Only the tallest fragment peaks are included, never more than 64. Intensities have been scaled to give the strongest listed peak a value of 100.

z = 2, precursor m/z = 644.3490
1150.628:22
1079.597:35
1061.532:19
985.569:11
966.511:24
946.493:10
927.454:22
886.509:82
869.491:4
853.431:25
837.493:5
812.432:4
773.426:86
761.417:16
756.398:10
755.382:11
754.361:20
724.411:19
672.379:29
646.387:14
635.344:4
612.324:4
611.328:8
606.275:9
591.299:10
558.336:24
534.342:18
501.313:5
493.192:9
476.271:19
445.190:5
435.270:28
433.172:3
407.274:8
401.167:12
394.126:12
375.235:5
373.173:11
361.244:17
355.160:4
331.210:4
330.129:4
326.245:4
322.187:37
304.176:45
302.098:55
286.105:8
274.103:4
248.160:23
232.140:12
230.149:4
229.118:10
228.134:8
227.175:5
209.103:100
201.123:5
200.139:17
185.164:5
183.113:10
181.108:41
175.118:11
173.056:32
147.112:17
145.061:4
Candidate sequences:
1) HALIVYDDLTK	confident, 99%
PTMs: none | Monoisotopic mass: 1286.6871 Da | Explained intensity: 50% | Bonds covered: 10 of 10 | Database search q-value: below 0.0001 | Residues the ladder does not order: none
Fragment ions: 147.112 = y1, 181.108 = a2, 201.123 = int. DL-CO, 209.103 = b2, 227.175 = int. LI, 229.118 = int. DL, 230.149 = y2-H2O, 248.160 = y2, 304.176 = b3-H2O, 322.187 = b3, 326.245 = int. LIV, 361.244 = y3, 394.126 = int. YDD, 407.274 = a4, 435.270 = b4, 445.190 = int. DDLT, 476.271 = y4, 493.192 = int. VYDD, 534.342 = b5, 591.299 = y5, 635.344 = prec-H2O^2, 754.361 = y6, 812.432 = b7, 853.431 = y7, 927.454 = b8, 966.511 = y8, 1079.597 = y9, 1150.628 = y10

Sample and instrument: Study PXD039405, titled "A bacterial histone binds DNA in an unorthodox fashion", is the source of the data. Experimental condition: organism: Bdellovibrio bacteriovorus; material: cells; extract: whole cell extract; method: Q Exactive, HCD, 120 min gradient. Protein digestion was performed with trypsin. Fragmentation mode: HCD.